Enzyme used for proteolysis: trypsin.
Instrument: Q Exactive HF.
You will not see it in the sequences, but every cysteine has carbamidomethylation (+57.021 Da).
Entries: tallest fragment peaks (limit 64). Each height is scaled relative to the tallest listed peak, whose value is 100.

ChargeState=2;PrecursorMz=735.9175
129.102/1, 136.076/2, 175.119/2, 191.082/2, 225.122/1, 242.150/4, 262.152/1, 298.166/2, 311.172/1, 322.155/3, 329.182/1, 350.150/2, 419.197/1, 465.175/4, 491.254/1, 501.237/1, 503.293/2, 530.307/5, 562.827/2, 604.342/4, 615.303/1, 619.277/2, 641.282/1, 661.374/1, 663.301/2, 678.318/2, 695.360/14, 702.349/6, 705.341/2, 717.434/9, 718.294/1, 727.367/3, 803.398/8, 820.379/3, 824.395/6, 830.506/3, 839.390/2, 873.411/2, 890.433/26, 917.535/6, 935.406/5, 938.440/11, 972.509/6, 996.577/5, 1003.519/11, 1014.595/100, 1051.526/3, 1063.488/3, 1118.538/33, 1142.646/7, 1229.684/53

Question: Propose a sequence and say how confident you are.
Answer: LQSQPSIITGGTLR, probability 99%

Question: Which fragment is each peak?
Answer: [(1014.595, "y10"), (1229.684, "y12"), (1142.646, "y11"), (917.535, "y9"), (996.577, "y10-H2O"), (604.342, "y6"), (242.150, "b2"), (830.506, "y8"), (503.293, "y5"), (562.827, "y11-H2O^2"), (175.119, "y1"), (311.172, "b3-H2O"), (329.182, "b3"), (225.122, "b2-NH3")]

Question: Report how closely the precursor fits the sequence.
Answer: The m/z calculates to 735.9174, so the error is +0.2 ppm.

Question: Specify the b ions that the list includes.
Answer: b2 and b3.